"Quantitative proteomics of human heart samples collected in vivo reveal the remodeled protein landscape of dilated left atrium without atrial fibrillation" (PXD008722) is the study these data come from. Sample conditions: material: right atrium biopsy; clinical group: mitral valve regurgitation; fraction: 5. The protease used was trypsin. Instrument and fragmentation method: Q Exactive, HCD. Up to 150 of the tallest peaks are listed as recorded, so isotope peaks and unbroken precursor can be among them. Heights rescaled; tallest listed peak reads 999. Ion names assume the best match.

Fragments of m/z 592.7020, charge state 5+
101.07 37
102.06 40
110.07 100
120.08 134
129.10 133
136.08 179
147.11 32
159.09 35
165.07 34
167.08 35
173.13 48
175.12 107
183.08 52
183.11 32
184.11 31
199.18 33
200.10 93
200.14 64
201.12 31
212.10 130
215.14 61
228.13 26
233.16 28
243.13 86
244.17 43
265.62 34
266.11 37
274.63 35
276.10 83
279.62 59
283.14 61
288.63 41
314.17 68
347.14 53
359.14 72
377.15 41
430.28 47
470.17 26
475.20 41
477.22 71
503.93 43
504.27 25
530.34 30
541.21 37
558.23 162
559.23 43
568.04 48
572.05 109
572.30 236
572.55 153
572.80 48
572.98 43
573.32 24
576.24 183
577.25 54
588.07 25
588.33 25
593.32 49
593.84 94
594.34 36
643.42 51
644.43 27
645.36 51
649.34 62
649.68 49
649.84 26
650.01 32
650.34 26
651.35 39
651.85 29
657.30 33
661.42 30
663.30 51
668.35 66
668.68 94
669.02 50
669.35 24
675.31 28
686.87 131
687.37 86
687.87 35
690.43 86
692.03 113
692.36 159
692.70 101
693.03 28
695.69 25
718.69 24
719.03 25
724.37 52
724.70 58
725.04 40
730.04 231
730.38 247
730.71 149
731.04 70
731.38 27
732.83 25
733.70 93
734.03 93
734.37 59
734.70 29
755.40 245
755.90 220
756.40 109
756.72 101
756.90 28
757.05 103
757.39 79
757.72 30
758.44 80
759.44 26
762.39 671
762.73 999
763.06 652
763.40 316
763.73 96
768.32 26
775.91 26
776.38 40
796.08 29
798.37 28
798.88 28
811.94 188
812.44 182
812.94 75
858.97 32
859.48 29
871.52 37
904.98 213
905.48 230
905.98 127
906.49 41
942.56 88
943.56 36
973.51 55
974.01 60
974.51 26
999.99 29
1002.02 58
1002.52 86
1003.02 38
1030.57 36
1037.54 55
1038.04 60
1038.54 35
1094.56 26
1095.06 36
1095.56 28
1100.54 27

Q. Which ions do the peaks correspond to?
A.
m/z 175.12: y1
m/z 430.28: y4
m/z 690.43: y6
m/z 1030.57: y9
m/z 651.35: y11++
m/z 686.87: y12++
m/z 755.40: y13++
m/z 503.93: y13+++
m/z 811.94: y14++
m/z 904.98: y15++
m/z 973.51: y16++
m/z 649.34: y16+++
m/z 1002.02: y17++
m/z 668.35: y17+++
m/z 1037.54: y18++
m/z 692.03: y18+++
m/z 1094.56: y19++
m/z 730.04: y19+++
m/z 762.39: y20+++
m/z 200.10: b2
m/z 347.14: b3
m/z 475.20: b4
m/z 576.24: b5
m/z 675.31: b6
m/z 183.08: b2-NH3
m/z 283.14: b3-CH4SO
m/z 558.23: b5-H2O
m/z 657.30: b6-H2O
m/z 173.13: internal TV-CO
m/z 183.11: internal TV-H2O
m/z 184.11: internal PN-CO
m/z 201.12: internal TV
m/z 212.10: internal PN
m/z 276.10: internal QM[+15.9949]
m/z 359.14: internal M[+15.9949]QT-H2O
m/z 377.15: internal M[+15.9949]QT
m/z 477.22: internal PNAGH
m/z 663.30: internal PNAGHW
m/z 101.07: immonium Q
m/z 110.07: immonium H
m/z 120.08: immonium F
m/z 159.09: immonium W
m/z 504.27: y13+++ M+1
m/z 559.23: b5-H2O M+1
m/z 577.25: b5 M+1
m/z 649.68: y16+++ M+1
m/z 650.01: y16+++ M+2
m/z 650.34: y16+++ M+3
m/z 651.85: y11++ M+1
m/z 668.68: y17+++ M+1
m/z 669.02: y17+++ M+2
m/z 669.35: y17+++ M+3
m/z 687.37: y12++ M+1
m/z 687.87: y12++ M+2
m/z 692.36: y18+++ M+1
m/z 692.70: y18+++ M+2
m/z 693.03: y18+++ M+3
m/z 730.38: y19+++ M+1
m/z 730.71: y19+++ M+2
m/z 731.04: y19+++ M+3
m/z 755.90: y13++ M+1
m/z 756.40: y13++ M+2
m/z 756.90: y13++ M+3
m/z 762.73: y20+++ M+1
m/z 763.06: y20+++ M+2
m/z 763.40: y20+++ M+3
m/z 812.44: y14++ M+1
m/z 812.94: y14++ M+2
m/z 905.48: y15++ M+1
m/z 905.98: y15++ M+2
m/z 906.49: y15++ M+3
m/z 974.01: y16++ M+1
m/z 974.51: y16++ M+2
m/z 1002.52: y17++ M+1
m/z 1003.02: y17++ M+2
m/z 1038.04: y18++ M+1
m/z 1038.54: y18++ M+2
m/z 1095.06: y19++ M+1
m/z 1095.56: y19++ M+2

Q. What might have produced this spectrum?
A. AQM[+15.9949]QTVPNAGHWIHADRPQDFIAAIR
Estimated confidence: near certain, 99%
Runners-up: none found

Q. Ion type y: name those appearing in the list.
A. y1, y4, y6, y9, y11, y12, y13, y14, y15, y16, y17, y18, y19 and y20.

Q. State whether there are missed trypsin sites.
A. No missed cleavages.

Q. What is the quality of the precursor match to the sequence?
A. With a calculated m/z of 592.7007, the error comes to +2.2 ppm.